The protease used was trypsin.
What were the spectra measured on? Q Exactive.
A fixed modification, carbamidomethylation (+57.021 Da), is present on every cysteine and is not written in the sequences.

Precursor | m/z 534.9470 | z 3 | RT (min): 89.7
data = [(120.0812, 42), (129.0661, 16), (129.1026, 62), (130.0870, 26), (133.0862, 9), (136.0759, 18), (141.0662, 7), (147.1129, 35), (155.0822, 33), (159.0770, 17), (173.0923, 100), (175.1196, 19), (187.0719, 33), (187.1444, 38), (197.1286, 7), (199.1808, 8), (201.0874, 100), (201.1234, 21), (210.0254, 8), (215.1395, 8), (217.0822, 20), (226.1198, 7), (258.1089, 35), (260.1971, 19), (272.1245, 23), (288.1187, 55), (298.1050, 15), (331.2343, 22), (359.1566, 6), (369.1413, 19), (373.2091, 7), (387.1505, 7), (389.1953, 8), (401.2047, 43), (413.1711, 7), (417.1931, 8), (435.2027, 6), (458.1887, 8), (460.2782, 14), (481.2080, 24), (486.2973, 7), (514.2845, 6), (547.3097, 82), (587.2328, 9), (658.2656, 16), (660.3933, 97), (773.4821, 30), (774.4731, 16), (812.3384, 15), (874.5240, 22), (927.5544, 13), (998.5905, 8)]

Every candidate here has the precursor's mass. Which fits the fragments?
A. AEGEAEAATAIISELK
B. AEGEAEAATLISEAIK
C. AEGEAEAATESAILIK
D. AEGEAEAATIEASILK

The peptide is AEGEAEAATLISEAIK (B).

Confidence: 99%
Peak assignments: y(1)-H2O = 129.10, y(1)-NH3 = 130.09, y(1) = 147.11, internal-EG-CO = 159.08, a(2) = 173.09, internal-EG = 187.07, internal-TL-CO = 187.14, internal-TL-H2O = 197.13, b(2) = 201.09, internal-IS = 201.12, internal-TL = 215.14, internal-SE = 217.08, b(3) = 258.11, y(2) = 260.20, internal-AEA = 272.12, internal-SEA = 288.12, y(3) = 331.23, a(4) = 359.16, b(4)-H2O = 369.14, b(4) = 387.15, internal-ISEA = 401.20, b(5) = 458.19, y(4) = 460.28, y(5) = 547.31, b(6) = 587.23, b(7) = 658.27, y(6) = 660.39, y(7) = 773.48, b(9)-H2O = 812.34, y(8) = 874.52, y(9)-H2O = 927.55, y(10)-H2O = 998.59